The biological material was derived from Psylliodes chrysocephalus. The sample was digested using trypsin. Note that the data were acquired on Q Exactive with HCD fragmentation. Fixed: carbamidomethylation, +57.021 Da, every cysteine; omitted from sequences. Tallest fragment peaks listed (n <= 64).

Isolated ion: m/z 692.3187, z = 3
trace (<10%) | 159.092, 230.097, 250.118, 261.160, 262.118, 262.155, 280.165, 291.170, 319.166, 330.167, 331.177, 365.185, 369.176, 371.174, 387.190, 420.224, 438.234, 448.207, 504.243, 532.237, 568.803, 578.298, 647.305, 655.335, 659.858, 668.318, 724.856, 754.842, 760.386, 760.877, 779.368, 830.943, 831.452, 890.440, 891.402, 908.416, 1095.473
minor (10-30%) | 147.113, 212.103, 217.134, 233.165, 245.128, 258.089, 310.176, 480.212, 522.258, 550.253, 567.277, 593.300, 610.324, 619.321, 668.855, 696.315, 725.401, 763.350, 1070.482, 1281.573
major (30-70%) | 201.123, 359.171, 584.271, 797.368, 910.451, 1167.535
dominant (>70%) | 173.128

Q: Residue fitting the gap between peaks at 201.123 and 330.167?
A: Gap 129.044: glutamate (E), residue mass 129.043.

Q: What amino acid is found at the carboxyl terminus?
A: K, lysine.

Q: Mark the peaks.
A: 147.11 [y1], 173.13 [a2], 201.12 [b2], 212.10 [NP internal], 217.13 [PF-CO internal], 230.10 [PC-CO internal], 245.13 [PF internal], 258.09 [PC internal], 262.12 [FN internal], 310.18 [y2], 330.17 [b3], 359.17 [PFN internal], 369.18 [b4-H2O], 371.17 [PCL internal], 387.19 [b4], 420.22 [y3-H2O], 438.23 [y3], 522.26 [a5], 532.24 [b5-H2O], 550.25 [b5], 567.28 [y4], 584.27 [y9++], 647.31 [b6], 696.32 [y5], 754.84 [y12-NH3++], 763.35 [y12++], 797.37 [y6], 908.42 [b8], 910.45 [y7], 1070.48 [y8], 1167.54 [y9], 1281.57 [y10]

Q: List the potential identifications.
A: SLEGYPFNPCLTEEQYK [0.99]